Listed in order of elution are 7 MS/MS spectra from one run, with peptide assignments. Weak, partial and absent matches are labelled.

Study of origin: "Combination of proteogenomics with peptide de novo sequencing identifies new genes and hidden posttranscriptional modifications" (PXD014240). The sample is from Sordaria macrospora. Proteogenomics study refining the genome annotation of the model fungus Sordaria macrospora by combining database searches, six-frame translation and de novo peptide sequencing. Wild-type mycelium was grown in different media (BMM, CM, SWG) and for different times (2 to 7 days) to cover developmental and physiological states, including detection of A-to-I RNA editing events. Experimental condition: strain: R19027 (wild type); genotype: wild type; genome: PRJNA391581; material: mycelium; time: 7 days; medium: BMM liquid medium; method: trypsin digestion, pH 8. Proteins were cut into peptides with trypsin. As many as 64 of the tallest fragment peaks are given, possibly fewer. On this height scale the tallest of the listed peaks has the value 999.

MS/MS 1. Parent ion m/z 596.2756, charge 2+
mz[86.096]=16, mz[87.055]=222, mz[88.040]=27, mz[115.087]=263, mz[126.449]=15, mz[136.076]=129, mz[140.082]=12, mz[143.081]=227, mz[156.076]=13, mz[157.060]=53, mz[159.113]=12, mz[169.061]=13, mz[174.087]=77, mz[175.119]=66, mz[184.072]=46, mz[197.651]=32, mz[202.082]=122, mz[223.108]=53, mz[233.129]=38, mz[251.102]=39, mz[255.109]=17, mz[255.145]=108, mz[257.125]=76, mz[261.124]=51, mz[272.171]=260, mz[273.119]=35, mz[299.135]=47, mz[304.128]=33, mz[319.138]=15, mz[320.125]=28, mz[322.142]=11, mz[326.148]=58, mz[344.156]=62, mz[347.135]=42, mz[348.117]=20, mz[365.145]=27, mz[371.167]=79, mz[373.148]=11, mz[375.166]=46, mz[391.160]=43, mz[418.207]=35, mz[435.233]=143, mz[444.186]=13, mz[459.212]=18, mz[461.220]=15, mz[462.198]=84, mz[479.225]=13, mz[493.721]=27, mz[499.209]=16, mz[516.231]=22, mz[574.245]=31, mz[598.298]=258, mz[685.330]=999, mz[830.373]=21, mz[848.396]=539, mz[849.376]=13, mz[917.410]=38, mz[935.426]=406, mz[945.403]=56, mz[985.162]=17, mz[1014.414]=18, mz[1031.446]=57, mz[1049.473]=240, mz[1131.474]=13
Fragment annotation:
m/z 175.119: y1 +R
m/z 272.171: y2 +P
m/z 435.233: y3 +Y
m/z 598.298: y4 +Y
m/z 685.330: y5 +S
m/z 848.396: y6 +Y
m/z 935.426: y7 +S
m/z 1049.473: y8 +N
m/z 143.081: b2 +AA
m/z 257.125: b3 +N
m/z 344.156: b4 +S
m/z 255.145: y2-NH3
m/z 418.207: y3-NH3
m/z 917.410: y7-H2O
m/z 459.212: y7-H2O^2+
m/z 516.231: y8-H2O^2+
m/z 326.148: b4-H2O
m/z 115.087: a2
m/z 174.087: internal NS-CO
m/z 184.072: internal NS-H2O
m/z 202.082: internal NS
m/z 223.108: internal SY-CO
m/z 233.129: internal YP-CO
m/z 251.102: internal SY
m/z 255.109: internal ANS-H2O
m/z 261.124: internal YP
m/z 273.119: internal ANS
m/z 347.135: internal NSY-H2O
m/z 365.145: internal NSY
m/z 87.055: N immonium
m/z 136.076: Y immonium
Likeliest peptide: AANSYSYYPR
How sure: 99%

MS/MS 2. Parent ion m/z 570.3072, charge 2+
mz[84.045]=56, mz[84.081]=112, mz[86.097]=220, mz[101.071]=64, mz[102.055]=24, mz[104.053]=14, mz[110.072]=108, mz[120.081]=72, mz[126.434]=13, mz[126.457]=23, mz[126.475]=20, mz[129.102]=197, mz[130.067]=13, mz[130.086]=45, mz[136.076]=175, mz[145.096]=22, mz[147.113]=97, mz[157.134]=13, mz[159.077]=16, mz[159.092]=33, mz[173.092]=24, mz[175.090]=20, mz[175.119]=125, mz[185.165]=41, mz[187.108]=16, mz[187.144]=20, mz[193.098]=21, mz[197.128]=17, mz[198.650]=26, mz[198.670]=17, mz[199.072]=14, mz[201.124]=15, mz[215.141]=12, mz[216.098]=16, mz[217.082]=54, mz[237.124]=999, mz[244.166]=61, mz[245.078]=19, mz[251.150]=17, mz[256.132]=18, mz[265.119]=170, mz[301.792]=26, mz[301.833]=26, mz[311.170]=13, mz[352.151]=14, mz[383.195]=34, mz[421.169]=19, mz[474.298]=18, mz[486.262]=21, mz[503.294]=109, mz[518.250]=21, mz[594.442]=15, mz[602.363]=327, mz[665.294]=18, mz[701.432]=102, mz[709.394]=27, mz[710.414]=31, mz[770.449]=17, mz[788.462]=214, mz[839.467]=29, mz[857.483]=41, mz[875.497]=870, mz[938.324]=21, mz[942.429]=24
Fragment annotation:
m/z 175.119: y1 +R
m/z 503.294: y4 +NTI
m/z 602.363: y5 +V
m/z 701.432: y6 +V
m/z 788.462: y7 +S
m/z 875.497: y8 +S
m/z 265.119: b2 +TY
m/z 352.151: b3 +S
m/z 770.449: y7-H2O
m/z 857.483: y8-H2O
m/z 421.169: b4-H2O
m/z 237.124: a2
m/z 187.108: internal SV
m/z 187.144: internal TI-CO
m/z 197.128: internal TI-H2O
m/z 215.141: internal TI
m/z 216.098: internal NT
m/z 86.097: L/I immonium
m/z 136.076: Y immonium
Likeliest peptide: TYSSVVNTIR
How sure: 99%

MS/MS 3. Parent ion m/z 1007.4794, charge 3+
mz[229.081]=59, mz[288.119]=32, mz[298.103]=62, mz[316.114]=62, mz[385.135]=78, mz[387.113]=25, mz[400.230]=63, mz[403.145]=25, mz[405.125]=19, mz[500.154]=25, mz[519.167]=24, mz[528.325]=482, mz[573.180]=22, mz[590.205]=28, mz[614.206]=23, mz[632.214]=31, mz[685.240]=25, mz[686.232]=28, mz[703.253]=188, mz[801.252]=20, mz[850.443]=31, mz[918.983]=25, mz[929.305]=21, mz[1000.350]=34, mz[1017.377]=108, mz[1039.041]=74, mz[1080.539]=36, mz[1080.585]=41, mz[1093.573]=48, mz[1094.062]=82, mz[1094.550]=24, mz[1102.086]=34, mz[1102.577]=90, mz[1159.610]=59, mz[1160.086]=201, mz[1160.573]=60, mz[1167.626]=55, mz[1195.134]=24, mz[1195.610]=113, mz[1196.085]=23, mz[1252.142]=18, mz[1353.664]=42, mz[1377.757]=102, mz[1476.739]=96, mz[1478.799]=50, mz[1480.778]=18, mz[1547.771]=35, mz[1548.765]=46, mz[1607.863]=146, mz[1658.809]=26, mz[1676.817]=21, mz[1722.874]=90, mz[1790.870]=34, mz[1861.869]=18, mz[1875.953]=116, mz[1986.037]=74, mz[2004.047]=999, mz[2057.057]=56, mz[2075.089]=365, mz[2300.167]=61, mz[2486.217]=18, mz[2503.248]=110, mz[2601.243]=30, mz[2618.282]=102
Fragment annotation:
m/z 528.325: y4
m/z 1080.585: y9
m/z 1167.626: y10 +S
m/z 1377.757: y12 +PI
m/z 1478.799: y13 +T
m/z 1607.863: y14 +E
m/z 1722.874: y15 +D
m/z 2004.047: y18 +PAI
m/z 2075.089: y19 +A
m/z 1102.086: y20^2+ +Q
m/z 519.167: b5
m/z 1017.377: b10
m/z 1986.037: y18-H2O
m/z 2057.057: y19-H2O
m/z 1093.573: y20-NH3^2+
m/z 2300.167: y21-NH3
m/z 686.232: b7-H2O
m/z 801.252: b8-NH3
m/z 929.305: b9-NH3
m/z 1000.350: b10-NH3
m/z 405.125: internal DSSD
Likeliest peptide: [Carbamyl]-ADSSDNANQAPAIDETPISPSRPDPQRK
How sure: 25%

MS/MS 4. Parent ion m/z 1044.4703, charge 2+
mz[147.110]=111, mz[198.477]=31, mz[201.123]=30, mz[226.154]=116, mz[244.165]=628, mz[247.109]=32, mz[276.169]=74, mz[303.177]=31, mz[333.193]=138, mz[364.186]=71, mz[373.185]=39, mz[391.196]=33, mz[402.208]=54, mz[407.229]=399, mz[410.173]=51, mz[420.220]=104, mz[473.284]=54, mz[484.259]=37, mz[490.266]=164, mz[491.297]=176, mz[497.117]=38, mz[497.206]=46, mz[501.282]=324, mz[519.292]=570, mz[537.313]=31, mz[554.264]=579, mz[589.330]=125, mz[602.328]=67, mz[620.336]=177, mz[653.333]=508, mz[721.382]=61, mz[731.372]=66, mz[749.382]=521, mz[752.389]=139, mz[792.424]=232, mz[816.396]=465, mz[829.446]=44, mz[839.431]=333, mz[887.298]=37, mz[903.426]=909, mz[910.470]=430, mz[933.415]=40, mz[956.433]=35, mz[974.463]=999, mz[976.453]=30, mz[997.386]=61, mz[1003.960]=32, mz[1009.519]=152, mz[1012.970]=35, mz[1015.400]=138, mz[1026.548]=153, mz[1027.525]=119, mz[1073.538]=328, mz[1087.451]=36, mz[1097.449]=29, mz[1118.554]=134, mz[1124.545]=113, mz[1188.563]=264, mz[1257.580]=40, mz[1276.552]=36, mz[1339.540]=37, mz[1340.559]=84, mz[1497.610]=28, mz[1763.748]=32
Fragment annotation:
m/z 147.110: y1 +K
m/z 244.165: y2 +P
m/z 407.229: y3 +Y
m/z 554.264: y4 +M[Oxidation]
m/z 653.333: y5 +V
m/z 816.396: y6 +Y
m/z 903.426: y7 +S
m/z 974.463: y8 +A
m/z 1073.538: y9 +V
m/z 1188.563: y10 +D
m/z 1339.540: y11 +C[Trioxidation]
m/z 276.169: b2 +KF
m/z 333.193: b3 +G
m/z 420.220: b4 +S
m/z 519.292: b5 +V
m/z 620.336: b6 +T
m/z 749.382: b7 +E
m/z 1015.400: b9 +C[Trioxidation]D
m/z 226.154: y2-H2O
m/z 490.266: y4-CH4SO
m/z 589.330: y5-CH4SO
m/z 839.431: y7-CH4SO
m/z 910.470: y8-CH4SO
m/z 402.208: b4-H2O
m/z 501.282: b5-H2O
m/z 602.328: b6-H2O
m/z 731.372: b7-H2O
m/z 997.386: b9-H2O
m/z 1097.449: b10-NH3
m/z 491.297: a5
m/z 721.382: a7
m/z 201.123: internal VT
m/z 247.109: internal VM[Oxidation]
m/z 391.196: internal FGSV
m/z 410.173: internal YVM[Oxidation]
m/z 497.117: internal TEC[Trioxidation]D
m/z 497.206: internal SYVM[Oxidation]
Likeliest peptide: KFGSVTEC[Trioxidation]DVASYVM[Oxidation]YPK
How sure: 90%

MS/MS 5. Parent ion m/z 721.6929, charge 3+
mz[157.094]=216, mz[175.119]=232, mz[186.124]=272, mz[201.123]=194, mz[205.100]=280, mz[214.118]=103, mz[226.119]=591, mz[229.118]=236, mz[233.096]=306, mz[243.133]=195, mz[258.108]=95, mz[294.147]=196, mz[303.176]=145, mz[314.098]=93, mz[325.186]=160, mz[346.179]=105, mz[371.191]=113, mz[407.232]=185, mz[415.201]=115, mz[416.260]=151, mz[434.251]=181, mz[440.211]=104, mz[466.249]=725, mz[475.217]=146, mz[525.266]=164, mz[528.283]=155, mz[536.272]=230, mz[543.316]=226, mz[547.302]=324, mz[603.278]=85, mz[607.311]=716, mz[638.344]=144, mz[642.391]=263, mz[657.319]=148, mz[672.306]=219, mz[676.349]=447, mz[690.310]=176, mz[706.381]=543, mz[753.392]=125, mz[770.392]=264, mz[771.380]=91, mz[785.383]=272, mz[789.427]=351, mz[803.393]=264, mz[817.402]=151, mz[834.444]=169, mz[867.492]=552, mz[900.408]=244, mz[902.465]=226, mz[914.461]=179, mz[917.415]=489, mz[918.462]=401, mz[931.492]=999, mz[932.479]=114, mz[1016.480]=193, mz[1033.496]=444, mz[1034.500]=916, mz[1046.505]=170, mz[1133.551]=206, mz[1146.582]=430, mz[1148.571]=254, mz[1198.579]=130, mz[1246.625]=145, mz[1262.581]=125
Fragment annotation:
m/z 175.119: y1 +R
m/z 303.176: y2 +Q
m/z 416.260: y3 +L
m/z 547.302: y4 +M
m/z 676.349: y5 +E
m/z 789.427: y6 +L
m/z 918.462: y7 +E
m/z 1033.496: y8 +D
m/z 1146.582: y9 +L
m/z 214.118: b2 +NV
m/z 917.415: b8
m/z 1016.480: b9 +V
m/z 325.186: b3-NH3
m/z 186.124: a2
m/z 475.217: internal M[Oxidation]VLD
m/z 1034.500: y8 isotope
Likeliest peptide: NVKGNEQM[Oxidation]VLDELEMLQR picked at isotope +1
How sure: 99%

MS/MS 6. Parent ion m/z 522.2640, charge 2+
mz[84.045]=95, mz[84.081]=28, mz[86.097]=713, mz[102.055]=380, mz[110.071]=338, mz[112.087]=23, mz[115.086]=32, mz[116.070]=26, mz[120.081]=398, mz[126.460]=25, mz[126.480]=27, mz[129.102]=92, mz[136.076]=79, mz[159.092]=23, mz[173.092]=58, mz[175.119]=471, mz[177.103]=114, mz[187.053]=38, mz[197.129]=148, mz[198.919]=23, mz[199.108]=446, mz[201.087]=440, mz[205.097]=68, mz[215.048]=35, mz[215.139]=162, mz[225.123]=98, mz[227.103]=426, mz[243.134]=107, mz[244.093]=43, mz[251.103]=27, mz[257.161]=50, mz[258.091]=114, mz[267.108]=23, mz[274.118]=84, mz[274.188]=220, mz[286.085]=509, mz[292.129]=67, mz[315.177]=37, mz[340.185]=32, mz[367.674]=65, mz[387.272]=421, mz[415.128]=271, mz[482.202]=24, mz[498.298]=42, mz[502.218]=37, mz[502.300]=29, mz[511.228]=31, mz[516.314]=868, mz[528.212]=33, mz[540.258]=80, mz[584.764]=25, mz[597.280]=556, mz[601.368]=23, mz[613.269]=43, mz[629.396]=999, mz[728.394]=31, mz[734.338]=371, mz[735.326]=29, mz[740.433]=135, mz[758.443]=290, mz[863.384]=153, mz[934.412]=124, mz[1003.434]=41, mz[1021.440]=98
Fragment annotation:
m/z 175.119: y1 +R
m/z 274.188: y2 +V
m/z 387.272: y3 +L
m/z 516.314: y4 +E
m/z 629.396: y5 +I
m/z 758.443: y6 +E
m/z 215.048: b2 +C[Pyro-carbamidomethyl]A
m/z 286.085: b3 +A
m/z 415.128: b4 +E
m/z 528.212: b5 +I
m/z 257.161: y2-NH3
m/z 740.433: y6-H2O
m/z 187.053: a2
m/z 258.091: a3
m/z 173.092: internal AE-CO
m/z 201.087: internal AE
m/z 215.139: internal EI-CO
m/z 225.123: internal EI-H2O
m/z 243.134: internal EI
m/z 84.045: E-H2O immonium
m/z 86.097: L/I immonium
m/z 102.055: E immonium
m/z 112.087: R-NH3 immonium
Likeliest peptide: C[Pyro-carbamidomethyl]AAEIELVR
How sure: 75%

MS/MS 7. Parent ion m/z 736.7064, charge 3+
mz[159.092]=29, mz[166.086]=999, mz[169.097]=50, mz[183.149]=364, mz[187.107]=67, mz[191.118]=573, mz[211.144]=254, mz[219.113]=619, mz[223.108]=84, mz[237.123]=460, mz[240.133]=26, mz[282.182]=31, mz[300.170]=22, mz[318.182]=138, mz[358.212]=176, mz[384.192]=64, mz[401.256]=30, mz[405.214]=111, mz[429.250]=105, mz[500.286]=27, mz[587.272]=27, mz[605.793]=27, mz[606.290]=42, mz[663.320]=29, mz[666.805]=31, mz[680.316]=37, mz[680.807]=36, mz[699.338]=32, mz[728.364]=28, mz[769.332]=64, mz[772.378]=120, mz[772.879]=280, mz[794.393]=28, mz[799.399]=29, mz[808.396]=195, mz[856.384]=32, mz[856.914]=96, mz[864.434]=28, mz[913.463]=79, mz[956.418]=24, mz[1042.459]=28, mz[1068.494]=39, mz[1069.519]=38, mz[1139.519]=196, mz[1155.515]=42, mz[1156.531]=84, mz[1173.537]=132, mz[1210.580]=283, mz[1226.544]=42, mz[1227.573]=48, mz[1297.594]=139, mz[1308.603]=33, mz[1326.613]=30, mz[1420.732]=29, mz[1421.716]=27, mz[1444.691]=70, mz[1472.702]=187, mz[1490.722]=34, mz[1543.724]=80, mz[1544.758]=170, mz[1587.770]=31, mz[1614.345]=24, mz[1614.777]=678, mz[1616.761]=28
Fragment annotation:
m/z 166.086: y1 +F
m/z 237.123: y2 +A
m/z 384.192: y3 +F
m/z 219.113: b2 +AF
m/z 318.182: b3 +V
m/z 405.214: b4 +S
m/z 864.434: b8
m/z 1173.537: b11 +GHD
m/z 587.272: b11^2+
m/z 680.316: b12^2+ +W
m/z 1472.702: b13 +L
m/z 1543.724: b14 +A
m/z 772.378: b14^2+
m/z 1614.777: b15 +A
m/z 300.170: b3-H2O
m/z 1155.515: b11-H2O
m/z 1156.531: b11-NH3
m/z 191.118: a2
m/z 169.097: internal AP
m/z 183.149: internal PI-CO
m/z 187.107: internal VS
m/z 211.144: internal PI
m/z 240.133: internal AAP
m/z 282.182: internal API
m/z 358.212: internal PIF
m/z 429.250: internal APIF
m/z 159.092: W immonium
Likeliest peptide: AFVSPPQHGHDWLAAPIFAF
How sure: 99%